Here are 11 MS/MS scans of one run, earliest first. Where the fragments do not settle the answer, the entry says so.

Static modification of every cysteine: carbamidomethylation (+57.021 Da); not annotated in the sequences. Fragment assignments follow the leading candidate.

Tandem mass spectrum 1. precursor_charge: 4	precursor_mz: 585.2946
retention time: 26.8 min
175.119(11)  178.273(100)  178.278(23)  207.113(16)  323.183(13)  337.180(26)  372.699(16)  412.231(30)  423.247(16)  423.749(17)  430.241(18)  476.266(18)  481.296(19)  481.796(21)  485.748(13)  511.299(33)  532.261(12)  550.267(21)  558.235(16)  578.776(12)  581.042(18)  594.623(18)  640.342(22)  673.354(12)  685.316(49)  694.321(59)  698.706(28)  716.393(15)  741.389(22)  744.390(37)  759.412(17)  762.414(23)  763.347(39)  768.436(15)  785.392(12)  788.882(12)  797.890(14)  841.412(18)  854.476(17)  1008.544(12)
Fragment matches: no ion series assigned
Call: unidentified

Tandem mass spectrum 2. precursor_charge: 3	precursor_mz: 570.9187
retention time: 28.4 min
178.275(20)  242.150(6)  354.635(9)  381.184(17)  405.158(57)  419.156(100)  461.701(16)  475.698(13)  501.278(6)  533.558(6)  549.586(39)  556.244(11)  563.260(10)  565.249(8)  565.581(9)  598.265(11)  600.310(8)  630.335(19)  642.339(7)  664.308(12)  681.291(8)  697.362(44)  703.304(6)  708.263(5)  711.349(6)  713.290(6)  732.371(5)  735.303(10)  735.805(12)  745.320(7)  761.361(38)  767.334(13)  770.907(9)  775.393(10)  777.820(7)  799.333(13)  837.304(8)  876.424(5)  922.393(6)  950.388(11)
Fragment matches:
563.260  y_5
664.308  y_6
761.361  y_7
381.184  y_7^2
735.303  y_13^2
799.333  y_14^2
242.150  b_2
708.263  b_6
837.304  b_7
950.388  b_8
600.310  y_6-CH4SO
697.362  y_7-CH4SO
703.304  y_13-CH4SO^2
767.334  y_14-CH4SO^2
922.393  a_8
549.586  parent-CH4SO^3
565.249  parent-NH3^3
565.581  parent-NH3^3 isotope
735.805  y_13^2 isotope
Call: IQENANEIPTGSM(+15.99)PR with a calcium ion in place of two protons (+37.947 Da) (unlocalised) (prob. 85%)

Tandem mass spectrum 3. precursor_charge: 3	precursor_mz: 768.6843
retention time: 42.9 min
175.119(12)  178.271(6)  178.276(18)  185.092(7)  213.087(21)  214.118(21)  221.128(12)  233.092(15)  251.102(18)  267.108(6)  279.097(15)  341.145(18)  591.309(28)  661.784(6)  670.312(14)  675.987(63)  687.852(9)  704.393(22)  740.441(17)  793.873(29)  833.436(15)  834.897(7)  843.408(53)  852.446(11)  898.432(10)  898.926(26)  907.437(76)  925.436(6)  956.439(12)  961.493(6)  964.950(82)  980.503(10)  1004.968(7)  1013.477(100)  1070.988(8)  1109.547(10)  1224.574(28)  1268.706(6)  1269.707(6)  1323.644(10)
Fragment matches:
175.119  y_1
591.309  y_5
704.393  y_6
833.436  y_7
961.493  y_8
687.852  y_11^2
793.873  y_13^2
843.408  y_14^2
907.437  y_15^2
964.950  y_16^2
1013.477  y_17^2
675.987  y_17^3
1070.988  y_18^2
279.097  b_2
834.897  y_14-NH3^2
898.432  y_15-H2O^2
898.926  y_15-NH3^2
956.439  y_16-NH3^2
1004.968  y_17-NH3^2
251.102  a_2
185.092  DP-CO internal
213.087  DP internal
341.145  PDQ internal
Call: YDPDQVD(-18.01)DREQQELSLSER (prob. 45%); alternatively YDPDQVDD(-18.01)REQQELSLSER (prob. 45%)
Too few site-determining ions to place the modification firmly.

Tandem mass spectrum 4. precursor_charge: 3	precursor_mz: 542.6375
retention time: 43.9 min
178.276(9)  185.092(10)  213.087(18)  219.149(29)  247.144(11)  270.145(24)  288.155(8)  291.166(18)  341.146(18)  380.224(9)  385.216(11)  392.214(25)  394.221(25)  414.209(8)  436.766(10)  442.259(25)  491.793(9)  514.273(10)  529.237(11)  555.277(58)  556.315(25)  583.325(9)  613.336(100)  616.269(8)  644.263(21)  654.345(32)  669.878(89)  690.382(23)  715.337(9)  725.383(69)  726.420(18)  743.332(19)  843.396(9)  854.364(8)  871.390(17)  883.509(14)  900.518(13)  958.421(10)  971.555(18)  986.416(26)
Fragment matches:
291.166  y_3
392.214  y_4
555.277  y_5
654.345  y_6
725.383  y_7
247.144  b_2
690.382  b_6
394.221  b_7^2
900.518  b_8
971.555  b_9
385.216  b_7-H2O^2
219.149  a_2
Call: FVEKVSPIAVYTSGK selected as M+1 (prob. 99%)
Theoretical neutral mass: 1623.8872 Da | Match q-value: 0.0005 | Residues the ladder does not order: F1-V2, E3-S6, S13-K15

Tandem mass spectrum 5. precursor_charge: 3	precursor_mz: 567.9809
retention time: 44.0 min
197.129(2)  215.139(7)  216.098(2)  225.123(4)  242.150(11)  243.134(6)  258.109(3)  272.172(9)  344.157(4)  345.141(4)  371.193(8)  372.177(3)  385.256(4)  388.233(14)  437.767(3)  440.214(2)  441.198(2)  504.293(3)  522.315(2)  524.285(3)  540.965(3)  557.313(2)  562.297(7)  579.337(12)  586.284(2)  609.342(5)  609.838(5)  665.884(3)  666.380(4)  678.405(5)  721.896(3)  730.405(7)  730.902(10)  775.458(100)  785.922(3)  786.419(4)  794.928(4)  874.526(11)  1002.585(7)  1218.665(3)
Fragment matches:
272.172  y_2
385.256  y_3
522.315  y_4
579.337  y_5
678.405  y_6
775.458  y_7
388.233  y_7^2
874.526  y_8
437.767  y_8^2
1002.585  y_9
1218.665  y_11
609.838  y_11^2
666.380  y_12^2
730.902  y_13^2
794.928  y_14^2
242.150  b_2
371.193  b_3
721.896  y_13-H2O^2
785.922  y_14-H2O^2
786.419  y_14-NH3^2
225.123  b_2-NH3
197.129  VP internal
215.139  EL-CO internal
243.134  EL internal
258.109  QE internal
345.141  SQ(+0.98)Q internal
504.293  PVGHI internal
Call: IQELSQ(+0.98)QVPVGHIPR (prob. 80%); alternatively IQ(+0.98)ELSQQVPVGHIPR (prob. 10%)
Too few site-determining ions to place the modification firmly.

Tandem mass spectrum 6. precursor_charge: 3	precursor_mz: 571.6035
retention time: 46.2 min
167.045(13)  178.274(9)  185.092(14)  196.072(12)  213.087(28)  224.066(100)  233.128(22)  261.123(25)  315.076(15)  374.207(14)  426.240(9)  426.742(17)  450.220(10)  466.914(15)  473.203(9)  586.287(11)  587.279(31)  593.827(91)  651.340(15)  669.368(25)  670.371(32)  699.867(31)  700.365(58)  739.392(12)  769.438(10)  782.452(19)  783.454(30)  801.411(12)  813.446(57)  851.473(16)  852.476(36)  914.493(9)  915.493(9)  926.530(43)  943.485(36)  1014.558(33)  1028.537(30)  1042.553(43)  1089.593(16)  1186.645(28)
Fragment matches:
450.220  y_4
587.279  y_5
700.365  y_6
813.446  y_7
926.530  y_8
1089.593  y_9
1186.645  y_10
593.827  y_10^2
651.340  y_11^2
699.867  y_12^2
466.914  y_12^3
315.076  b_3
374.207  PYI internal
473.203  PDPY internal
586.287  PDPYI internal
Call: N(-17.03)CGPDPYIIIHESSK (prob. 75%)

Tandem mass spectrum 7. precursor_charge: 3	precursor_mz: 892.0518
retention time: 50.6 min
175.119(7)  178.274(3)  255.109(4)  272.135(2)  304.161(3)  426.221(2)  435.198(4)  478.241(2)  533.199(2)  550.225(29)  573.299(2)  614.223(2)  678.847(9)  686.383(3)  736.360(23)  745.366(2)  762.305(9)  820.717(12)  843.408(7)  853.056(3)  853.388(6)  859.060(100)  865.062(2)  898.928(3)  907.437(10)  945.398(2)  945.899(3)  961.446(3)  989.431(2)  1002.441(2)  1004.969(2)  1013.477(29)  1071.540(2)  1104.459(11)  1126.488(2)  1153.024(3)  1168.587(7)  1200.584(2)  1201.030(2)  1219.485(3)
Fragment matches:
175.119  y_1
304.161  y_2
272.135  b_2
435.198  b_3
550.225  b_4
762.305  b_6
989.431  b_8
1104.459  b_9
1219.485  b_10
945.398  b_15^2
573.299  y_5-H3PO4
686.383  y_6-H3PO4
1071.540  y_9-H3PO4
1200.584  y_10-H3PO4
678.847  y_11-H3PO4^2
736.360  y_12-H3PO4^2
843.408  y_14-H3PO4^2
907.437  y_15-H3PO4^2
1013.477  y_17-H3PO4^2
255.109  b_2-NH3
533.199  b_4-NH3
1201.030  b_20-H3PO4^2
859.060  parent-H3PO4^3
945.899  b_15^2 isotope
Call: DRYDPDQVDDREQQELSLS(+79.97)ER selected as M+1 (prob. 55%); alternatively DRYDPDQVDDREQQELS(+79.97)LSER selected as M+1 (prob. 45%)
Too few site-determining ions to place the modification firmly.

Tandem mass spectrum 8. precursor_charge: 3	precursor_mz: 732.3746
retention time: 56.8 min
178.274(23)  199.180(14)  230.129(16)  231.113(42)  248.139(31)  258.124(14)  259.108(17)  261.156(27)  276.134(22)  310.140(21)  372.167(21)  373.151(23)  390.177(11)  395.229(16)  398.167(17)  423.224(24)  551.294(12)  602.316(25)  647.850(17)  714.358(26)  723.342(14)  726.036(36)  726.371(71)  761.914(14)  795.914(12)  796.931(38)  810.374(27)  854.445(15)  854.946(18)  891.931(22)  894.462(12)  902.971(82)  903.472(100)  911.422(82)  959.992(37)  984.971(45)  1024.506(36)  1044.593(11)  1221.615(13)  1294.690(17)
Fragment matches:
261.156  y_2
1294.690  y_10
647.850  y_10^2
796.931  y_13^2
854.445  y_14^2
902.971  y_15^2
602.316  y_15^3
959.992  y_16^2
276.134  b_2
390.177  b_3
1024.506  b_17^2
894.462  y_15-NH3^2
258.124  b_2-H2O
259.108  b_2-NH3
372.167  b_3-H2O
373.151  b_3-NH3
248.139  a_2
726.036  parent-H2O^3
726.371  parent-NH3^3
398.167  NPDA internal
854.946  y_14^2 isotope
903.472  y_15^2 isotope
Call: QFNPDANILNRPLNYYNK selected as M+1 (prob. 90%)
Theoretical neutral mass: 2193.0967 Da | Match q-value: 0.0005 | Residues the ladder does not order: Q1-F2, A6-I8, L9-Y16

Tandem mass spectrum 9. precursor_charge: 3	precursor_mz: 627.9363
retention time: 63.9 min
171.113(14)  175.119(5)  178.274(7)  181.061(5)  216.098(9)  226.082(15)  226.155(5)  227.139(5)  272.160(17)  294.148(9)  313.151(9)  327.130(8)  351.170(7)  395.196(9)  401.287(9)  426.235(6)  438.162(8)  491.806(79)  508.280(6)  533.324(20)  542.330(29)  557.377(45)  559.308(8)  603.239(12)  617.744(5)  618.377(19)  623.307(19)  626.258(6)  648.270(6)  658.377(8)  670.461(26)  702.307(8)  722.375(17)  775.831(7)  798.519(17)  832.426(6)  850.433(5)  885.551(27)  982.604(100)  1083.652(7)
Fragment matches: no ion series assigned
Call: unassigned

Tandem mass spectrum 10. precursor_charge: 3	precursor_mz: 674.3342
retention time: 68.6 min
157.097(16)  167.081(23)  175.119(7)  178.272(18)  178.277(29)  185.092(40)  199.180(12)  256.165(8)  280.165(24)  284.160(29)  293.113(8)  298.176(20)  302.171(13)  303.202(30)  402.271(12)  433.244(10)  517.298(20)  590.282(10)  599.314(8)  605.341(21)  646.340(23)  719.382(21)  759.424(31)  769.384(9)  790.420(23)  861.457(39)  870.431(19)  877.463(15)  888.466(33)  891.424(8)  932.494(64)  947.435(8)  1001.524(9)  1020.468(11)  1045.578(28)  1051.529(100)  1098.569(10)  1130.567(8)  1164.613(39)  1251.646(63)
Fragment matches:
891.424  y_7
1020.468  y_8
599.314  b_5
1001.524  b_9
1130.567  b_10
769.384  b_7-H2O
870.431  b_8-H2O
Call: RLDVDTSTIEQELMQN(+0.98)K (prob. 25%); alternatively RLDVDTSTIEQ(+0.98)ELMQNK (prob. 15%); alternatively RLDVDTSTIEQELMQ(+0.98)NK (prob. 10%)
Too few site-determining ions to place the modification firmly.

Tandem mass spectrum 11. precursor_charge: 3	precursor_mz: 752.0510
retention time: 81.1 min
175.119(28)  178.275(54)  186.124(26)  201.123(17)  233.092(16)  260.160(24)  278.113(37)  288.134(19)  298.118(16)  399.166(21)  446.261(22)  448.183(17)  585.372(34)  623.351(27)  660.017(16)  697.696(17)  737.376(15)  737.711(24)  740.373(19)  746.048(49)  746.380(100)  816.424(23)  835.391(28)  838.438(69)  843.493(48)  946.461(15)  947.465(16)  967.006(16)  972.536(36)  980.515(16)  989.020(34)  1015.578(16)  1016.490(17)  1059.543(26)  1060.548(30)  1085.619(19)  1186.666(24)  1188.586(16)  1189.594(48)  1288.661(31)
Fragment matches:
175.119  y_1
585.372  y_5
838.438  y_15^2
989.020  y_18^2
697.696  y_19^3
278.113  b_2
1288.661  b_12
835.391  y_7-H2O
980.515  y_18-NH3^2
448.183  b_4-H2O
746.048  parent-H2O^3
746.380  parent-NH3^3
623.351  PLAQNV internal
Call: YNSTLPLAQNVSLTEPILSR with a calcium ion in place of two protons (+37.947 Da); the site is not settled (prob. 40%)

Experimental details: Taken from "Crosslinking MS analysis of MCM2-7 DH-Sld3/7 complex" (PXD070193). Species sampled: Saccharomyces cerevisiae. Crosslinking mass spectrometry was used to check the 3D organisation of the phosphorylated MCM2-7 double hexamer bound to Sld3-Sld7, especially the flexible Sld3/7 regions, in support of cryo-EM models. A single BS3-crosslinked preparation was digested and fractionated by size exclusion chromatography, and each fraction was analysed by LC-MS/MS, with some fractions injected twice. Proteolytic enzyme: trypsin. Instrument: Orbitrap Fusion Lumos.